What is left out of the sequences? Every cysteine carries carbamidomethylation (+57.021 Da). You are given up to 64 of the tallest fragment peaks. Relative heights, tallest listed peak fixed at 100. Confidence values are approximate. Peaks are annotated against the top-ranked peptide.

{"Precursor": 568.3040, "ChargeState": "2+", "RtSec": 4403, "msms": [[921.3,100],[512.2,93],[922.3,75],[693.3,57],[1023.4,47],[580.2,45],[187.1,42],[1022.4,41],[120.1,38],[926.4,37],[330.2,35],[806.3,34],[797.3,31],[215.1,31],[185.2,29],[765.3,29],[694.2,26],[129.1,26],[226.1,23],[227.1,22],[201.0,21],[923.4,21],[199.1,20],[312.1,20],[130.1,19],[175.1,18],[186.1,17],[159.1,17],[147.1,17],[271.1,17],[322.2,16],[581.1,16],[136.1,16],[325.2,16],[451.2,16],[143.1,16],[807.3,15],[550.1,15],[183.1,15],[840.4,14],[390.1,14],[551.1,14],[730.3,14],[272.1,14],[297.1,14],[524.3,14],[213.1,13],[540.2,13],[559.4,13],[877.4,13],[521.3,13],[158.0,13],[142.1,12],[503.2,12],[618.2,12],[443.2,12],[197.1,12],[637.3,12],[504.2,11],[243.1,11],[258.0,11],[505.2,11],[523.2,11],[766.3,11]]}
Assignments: imm(F) (120.1); y1-NH3 (158.0); y1 (175.1); a2 (187.1); b2-H2O (197.1); b2 (215.1); b3-H2O (312.1); y2 (322.2); b3 (330.2); b4 (443.2); y3 (451.2); y8^2 (512.2); prec-H2O^2 (559.4); y4 (580.2); y4 13C (581.1); y5 (693.3); y5 13C (694.2); y6 (806.3); y6 13C (807.3); y7 (921.3); y7 13C (922.3); y8 (1022.4)
Possible peptides:
- LTDLLEEFR	0.99
Modifications: none
Formula: C51H82N12O17
Calculated mass: 1134.5921 Da
Matched intensity: 51%
Bond coverage: 8 of 8
Precursor neutral mass: 1134.593 Da
Residues whose order the peaks leave open: none

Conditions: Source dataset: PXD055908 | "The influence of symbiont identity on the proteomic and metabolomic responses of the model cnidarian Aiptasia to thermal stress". Taxonomy: Exaiptasia diaphana. Sample conditions: material: host tissue fraction (symbionts removed). The protease used was trypsin. Spectra were acquired by HCD fragmentation; the instrument was Orbitrap Fusion Lumos. Fragment tolerance: 0.5 m/z.